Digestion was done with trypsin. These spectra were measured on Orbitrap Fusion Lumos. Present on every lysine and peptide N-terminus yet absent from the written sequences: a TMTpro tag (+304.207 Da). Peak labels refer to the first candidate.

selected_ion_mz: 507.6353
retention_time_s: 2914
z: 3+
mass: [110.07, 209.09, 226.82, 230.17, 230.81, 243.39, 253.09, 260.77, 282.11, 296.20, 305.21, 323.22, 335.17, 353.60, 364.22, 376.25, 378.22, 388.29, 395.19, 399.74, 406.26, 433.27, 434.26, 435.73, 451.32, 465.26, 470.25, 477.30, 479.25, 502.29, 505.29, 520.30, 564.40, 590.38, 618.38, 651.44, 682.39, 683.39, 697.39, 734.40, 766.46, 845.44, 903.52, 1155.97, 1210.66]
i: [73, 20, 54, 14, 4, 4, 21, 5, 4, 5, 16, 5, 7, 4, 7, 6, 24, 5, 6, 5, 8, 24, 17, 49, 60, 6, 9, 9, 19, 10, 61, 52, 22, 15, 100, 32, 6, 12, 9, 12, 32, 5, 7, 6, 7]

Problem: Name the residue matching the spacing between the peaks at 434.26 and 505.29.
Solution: Gap 71.03: alanine (A), residue mass 71.04.

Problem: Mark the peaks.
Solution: y1+ +K 451.32, y2+ +L 564.40, y3+ +S 651.44, y4+ +D 766.46, y5+ +H 903.52, b1+ +E 434.26, b2+ +A 505.29, b3+ +L 618.38, b4++ +H 378.22, b5++ +D 435.73, b6++ +S 479.25, b6-H2O++ 470.25, a1+ 406.26, a2+ 477.30, a3+ 590.38, internal HD 253.09, imm(H) 110.07, cleaved tag 305.21

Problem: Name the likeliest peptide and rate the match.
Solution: EALHDSLK
Estimated probability: 99%

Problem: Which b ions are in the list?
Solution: b1, b2, b3, b4, b5 and b6.